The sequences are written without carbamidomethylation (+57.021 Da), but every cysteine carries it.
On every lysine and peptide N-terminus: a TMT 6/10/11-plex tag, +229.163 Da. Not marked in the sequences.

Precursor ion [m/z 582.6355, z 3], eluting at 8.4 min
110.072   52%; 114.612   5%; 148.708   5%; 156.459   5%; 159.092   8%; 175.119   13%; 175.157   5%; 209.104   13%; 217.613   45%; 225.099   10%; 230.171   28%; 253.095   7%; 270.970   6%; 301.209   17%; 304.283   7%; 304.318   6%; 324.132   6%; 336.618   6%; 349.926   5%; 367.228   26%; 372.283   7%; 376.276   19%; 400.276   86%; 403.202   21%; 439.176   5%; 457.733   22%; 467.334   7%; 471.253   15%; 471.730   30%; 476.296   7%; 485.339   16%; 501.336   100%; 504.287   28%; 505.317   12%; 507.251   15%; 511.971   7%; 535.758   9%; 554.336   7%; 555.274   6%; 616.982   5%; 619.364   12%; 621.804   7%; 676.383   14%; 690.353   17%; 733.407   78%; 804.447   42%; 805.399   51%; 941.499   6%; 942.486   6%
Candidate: HHWDHAGGNEK
How sure: 0.99
Competing matches: nothing close
Modified residues: only the fixed ones
Error: +2.7 ppm
Bonds covered: 9 of 10
Measured neutral mass: 1744.885 Da
Cleavage: one end was not made by the enzyme
Annotation: y5 733.407; imm(H) 110.072; b4 805.399; y6 804.447; b5(2+) 471.730; cleaved tag 230.171; b2 504.287; b1 367.228; b4(2+) 403.202; y1 376.276; y7(2+) 471.253; b6(2+) 507.251; y4 676.383; internal HA 209.104; y3 619.364; y2 505.317; internal DH-CO 225.099; b7(2+) 535.758; imm(W) 159.092; y9(2+) 621.804; a2 476.296; internal DH 253.095; y7 941.499; internal DHA 324.132

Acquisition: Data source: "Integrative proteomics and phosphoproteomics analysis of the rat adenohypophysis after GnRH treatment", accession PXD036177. Sample: Rattus norvegicus. Sample conditions: material: adenohypophysis; multiplexed conditions: negative control and GnRH (gonadorelin) treated. Digestion was done with trypsin. The instrument in this experiment was Q Exactive HF; ions were fragmented by HCD.